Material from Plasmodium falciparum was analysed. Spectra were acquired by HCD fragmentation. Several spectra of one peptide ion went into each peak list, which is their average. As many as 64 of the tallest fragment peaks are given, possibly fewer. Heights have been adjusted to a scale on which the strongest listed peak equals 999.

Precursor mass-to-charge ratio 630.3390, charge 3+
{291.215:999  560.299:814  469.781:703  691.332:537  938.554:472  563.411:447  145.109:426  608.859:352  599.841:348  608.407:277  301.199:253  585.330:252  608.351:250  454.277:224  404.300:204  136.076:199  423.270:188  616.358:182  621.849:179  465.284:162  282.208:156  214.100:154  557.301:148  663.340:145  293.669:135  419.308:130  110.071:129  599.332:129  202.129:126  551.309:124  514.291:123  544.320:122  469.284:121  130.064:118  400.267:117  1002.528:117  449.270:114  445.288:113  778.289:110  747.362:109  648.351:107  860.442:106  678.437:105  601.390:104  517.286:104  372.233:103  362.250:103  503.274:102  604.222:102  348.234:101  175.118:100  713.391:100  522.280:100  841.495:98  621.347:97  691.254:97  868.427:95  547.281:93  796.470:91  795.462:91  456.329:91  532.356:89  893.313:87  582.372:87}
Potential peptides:
1) (itraq4)-VC(cam)VGMPYPYDK(itraq4)K(itraq4): near certain
Mods: an iTRAQ 4-plex tag on the N-terminus, carbamidomethylation on C2, an iTRAQ 4-plex tag on K11 and an iTRAQ 4-plex tag on K12
Chemical formula: C78[13C]9H137N18[15N]3O21S2
Calculated monoisotopic mass: 1887.9952 Da
What each peak is: 136.076 [Y immonium], 145.109 [tag ion], 282.208 [y2^2+], 291.215 [y1], 469.781 [y5^2+], 503.274 [b3], 551.309 [y6^2+], 560.299 [b4], 563.411 [y2], 599.841 [y7^2+], 648.351 [int. PYDK(itraq4)], 663.340 [a5], 678.437 [y3], 691.332 [b5], 841.495 [y4], 938.554 [y5]